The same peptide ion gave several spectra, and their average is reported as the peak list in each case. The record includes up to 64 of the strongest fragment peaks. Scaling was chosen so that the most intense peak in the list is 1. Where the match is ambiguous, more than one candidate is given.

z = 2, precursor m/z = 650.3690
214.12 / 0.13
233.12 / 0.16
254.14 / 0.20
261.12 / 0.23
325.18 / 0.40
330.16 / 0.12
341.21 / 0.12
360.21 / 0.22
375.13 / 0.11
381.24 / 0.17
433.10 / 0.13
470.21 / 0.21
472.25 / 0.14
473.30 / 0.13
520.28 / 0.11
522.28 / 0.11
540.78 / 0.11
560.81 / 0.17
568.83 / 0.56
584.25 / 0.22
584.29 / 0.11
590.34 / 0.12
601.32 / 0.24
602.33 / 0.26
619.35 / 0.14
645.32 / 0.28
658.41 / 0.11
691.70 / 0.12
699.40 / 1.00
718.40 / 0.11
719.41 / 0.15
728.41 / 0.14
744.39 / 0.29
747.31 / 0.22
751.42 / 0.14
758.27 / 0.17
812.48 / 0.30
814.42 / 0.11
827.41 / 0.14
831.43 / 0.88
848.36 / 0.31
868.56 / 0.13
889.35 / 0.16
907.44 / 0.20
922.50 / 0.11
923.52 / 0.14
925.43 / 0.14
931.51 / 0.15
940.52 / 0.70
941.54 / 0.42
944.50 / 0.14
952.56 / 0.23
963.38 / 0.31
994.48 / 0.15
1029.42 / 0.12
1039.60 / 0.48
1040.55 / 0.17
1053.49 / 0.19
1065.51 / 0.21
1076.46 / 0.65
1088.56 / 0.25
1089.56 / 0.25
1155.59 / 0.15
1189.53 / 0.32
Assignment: YPVQLPEIVNK - 99%
Molecular formula: C61H98N14O17 | Monoisotopic mass: 1298.7234 Da | Bonds covered: 8 of 10 | Order taken from the database: V3-Q4, N10-K11
Assignments:
360.21  y3
473.30  y4
602.33  y5
699.40  y6
812.48  y7
520.28  y9^2
568.83  y10^2
261.12  b2
601.32  b5
827.41  b7
940.52  b8
1039.60  b9
923.52  y8-17
584.29  b5-17
922.50  b8-18
233.12  a2
325.18  PVQ internal
341.21  VQL internal
941.54  b8 iso1

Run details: Organism of origin: Zea mays. Spectra were acquired by CID fragmentation.